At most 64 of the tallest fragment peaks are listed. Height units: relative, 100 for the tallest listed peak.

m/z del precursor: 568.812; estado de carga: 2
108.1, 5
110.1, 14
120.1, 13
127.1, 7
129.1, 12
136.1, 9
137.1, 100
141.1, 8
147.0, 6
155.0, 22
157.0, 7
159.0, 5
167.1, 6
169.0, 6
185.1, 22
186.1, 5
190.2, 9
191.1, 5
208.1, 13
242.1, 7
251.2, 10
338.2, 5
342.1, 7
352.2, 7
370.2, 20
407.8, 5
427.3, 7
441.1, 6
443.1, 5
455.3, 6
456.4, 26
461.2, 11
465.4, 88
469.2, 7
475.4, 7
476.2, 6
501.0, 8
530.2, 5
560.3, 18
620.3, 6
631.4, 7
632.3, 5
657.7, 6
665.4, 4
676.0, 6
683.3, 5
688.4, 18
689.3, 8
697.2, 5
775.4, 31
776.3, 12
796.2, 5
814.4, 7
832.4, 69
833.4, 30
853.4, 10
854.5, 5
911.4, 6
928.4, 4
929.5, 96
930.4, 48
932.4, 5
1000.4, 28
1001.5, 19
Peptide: K(+8.01)APGSGAVFER(+10.01) (99%)
PTMs: a heavy SILAC label on K1 and a heavy SILAC label on R11 | Formula: C37[13C]12H79N9[15N]6O15 | Monoisotopic mass: 1135.6105 Da | Matched intensity: 61% | Measured neutral mass: 1135.609 Da
Marked peaks:
ion	m/z
imm F	120.1
y1-H2O	167.1
y1	185.1
b2-H2O	190.2
b2	208.1
y3-H2O	443.1
y9-H2O²⁺	456.4
y3	461.2
y9²⁺	465.4
y10²⁺	501.0
y4	560.3
y5	631.4
y6	688.4
y6 iso1	689.3
y7	775.4
y7 iso1	776.3
y8-H2O	814.4
y8	832.4
y8 iso1	833.4
y9-H2O	911.4
y9	929.5
y9 iso1	930.4
y10	1000.4
y10 iso1	1001.5

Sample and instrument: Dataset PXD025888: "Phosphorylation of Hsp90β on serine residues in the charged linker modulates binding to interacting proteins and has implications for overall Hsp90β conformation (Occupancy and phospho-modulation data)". organism=Homo sapiens. Measurements were performed with Orbitrap Fusion as the instrument. Fragments were measured at unit resolution, so match them within 0.5 m/z.